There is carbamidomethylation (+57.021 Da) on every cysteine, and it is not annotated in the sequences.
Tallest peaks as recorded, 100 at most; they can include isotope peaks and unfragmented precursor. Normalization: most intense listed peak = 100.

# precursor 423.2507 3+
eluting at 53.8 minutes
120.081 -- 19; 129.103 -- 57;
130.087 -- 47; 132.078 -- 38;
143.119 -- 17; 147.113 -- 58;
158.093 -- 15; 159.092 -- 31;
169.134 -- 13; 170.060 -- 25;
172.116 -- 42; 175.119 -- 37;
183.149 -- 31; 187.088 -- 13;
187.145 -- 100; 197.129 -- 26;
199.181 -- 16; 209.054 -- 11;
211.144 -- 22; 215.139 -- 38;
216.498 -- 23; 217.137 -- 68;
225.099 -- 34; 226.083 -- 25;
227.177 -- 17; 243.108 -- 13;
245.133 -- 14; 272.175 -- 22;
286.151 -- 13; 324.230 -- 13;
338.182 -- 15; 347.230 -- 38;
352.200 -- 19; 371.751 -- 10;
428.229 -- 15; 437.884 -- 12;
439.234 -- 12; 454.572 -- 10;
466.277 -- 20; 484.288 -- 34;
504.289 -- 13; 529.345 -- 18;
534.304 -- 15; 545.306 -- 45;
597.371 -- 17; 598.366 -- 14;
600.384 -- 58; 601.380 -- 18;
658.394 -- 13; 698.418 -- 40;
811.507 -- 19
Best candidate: NQTLLTLHSLK (99%)
PTMs: none
Calculated mass: 1266.7296 Da
Precursor error: +0.5 ppm
Intensity explained: 33%
Source protein: Aspartokinase (lysC, B4EYR9)
Location: 315-325
Organism: Proteus mirabilis
Observed mass: 1266.730 Da
What each peak is: y1 = 147.113; y1-H2O = 129.103; y1-NH3 = 130.087; y6 = 698.418; y3 = 347.230; b2-H2O = 225.099; y4 = 484.288; b2-NH3 = 226.083; y4-H2O = 466.277; internal TLH = 352.200; y7 = 811.507; y5 = 597.371; internal LHS = 338.182; b2 = 243.108; b4-H2O = 439.234

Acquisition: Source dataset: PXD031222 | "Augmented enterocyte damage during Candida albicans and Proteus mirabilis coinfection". The study covers Candida albicans and Proteus mirabilis HI4320. Sample conditions: strain: HI4320; medium: KBM cell culture medium; treatment: none (unconditioned medium); time: 5 h. Proteolysis: trypsin. Instrument for these spectra: Q Exactive HF.